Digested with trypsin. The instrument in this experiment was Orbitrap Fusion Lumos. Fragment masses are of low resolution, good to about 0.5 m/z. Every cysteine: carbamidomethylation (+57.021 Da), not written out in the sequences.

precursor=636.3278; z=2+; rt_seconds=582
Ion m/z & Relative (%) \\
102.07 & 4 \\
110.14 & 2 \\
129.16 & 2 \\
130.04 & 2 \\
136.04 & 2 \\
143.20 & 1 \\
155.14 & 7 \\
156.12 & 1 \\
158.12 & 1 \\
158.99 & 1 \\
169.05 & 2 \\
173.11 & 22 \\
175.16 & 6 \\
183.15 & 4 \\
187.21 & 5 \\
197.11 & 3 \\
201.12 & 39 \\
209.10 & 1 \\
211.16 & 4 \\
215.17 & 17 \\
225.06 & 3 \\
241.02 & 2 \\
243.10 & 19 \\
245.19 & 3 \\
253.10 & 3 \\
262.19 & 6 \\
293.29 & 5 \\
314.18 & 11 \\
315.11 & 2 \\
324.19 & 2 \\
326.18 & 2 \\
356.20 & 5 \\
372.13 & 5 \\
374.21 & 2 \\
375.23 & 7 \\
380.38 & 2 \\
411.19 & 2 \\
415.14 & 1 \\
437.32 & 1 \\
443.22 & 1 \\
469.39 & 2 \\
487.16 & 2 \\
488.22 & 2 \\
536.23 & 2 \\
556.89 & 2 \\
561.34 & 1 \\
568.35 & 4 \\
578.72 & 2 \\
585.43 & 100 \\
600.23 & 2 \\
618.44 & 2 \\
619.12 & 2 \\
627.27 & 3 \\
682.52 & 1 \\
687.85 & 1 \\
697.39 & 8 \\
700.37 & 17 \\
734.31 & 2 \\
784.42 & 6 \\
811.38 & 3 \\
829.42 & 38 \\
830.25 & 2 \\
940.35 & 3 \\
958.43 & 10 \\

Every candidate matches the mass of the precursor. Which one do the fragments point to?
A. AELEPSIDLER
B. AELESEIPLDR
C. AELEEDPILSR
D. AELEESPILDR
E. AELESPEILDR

C = AELEEDPILSR. Tally of matched b and y ions: 9 for A, 9 for B, 15 for C, 9 for D and 10 for E.

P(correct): 0.99
Peak assignments: a2 = 173.11, y1 = 175.16, b2-H2O = 183.15, b2 = 201.12, y2-NH3 = 245.19, y2 = 262.19, y5++ = 293.29, b3 = 314.18, y3 = 375.23, y5-NH3 = 568.35, y5 = 585.43, y6 = 700.37, b7 = 784.42, y7-H2O = 811.38, y7 = 829.42, y7 isotope = 830.25, y8 = 958.43